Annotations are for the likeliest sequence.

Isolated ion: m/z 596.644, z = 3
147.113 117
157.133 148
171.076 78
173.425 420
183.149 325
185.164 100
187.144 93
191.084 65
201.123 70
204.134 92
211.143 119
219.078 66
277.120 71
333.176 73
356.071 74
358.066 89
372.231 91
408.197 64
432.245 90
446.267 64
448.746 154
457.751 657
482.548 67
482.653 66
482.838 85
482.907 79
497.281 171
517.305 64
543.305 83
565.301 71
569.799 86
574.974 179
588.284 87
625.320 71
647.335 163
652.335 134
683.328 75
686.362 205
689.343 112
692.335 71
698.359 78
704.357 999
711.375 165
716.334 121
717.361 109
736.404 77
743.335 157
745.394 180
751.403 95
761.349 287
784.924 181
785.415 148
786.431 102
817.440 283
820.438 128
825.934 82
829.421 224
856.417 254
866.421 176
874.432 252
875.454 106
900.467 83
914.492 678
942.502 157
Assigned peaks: 704.36: y7, 914.49: y9, 457.75: y9^2+, 183.15: LP-CO internal, 761.35: b8, 817.44: y8, 856.42: b9-H2O, 874.43: b9, 647.34: y6, 743.34: b8-H2O, 448.75: y9-H2O^2+, 211.14: LP internal, 147.11: y1, 204.13: y2, 432.25: y4, 333.18: y3, 277.12: EF internal
Candidates: {"AGLGEEFGLPIGTNVEGK": "very strong"}
Calculated mass: 1786.9101 Da | Intensity explained: 47% | Bond coverage: 9 of 17 | From protein: Hydrogenase, Fe-only (CLOSTASPAR_04871, C0D6H4) | Position in protein: 236-253 | Protein's organism: [Clostridium] asparagiforme

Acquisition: The sample: material: cell lysate; treatment: vehicle (DMSO); time: 4 h. Cleavage enzyme: trypsin. Instrument | Orbitrap Fusion.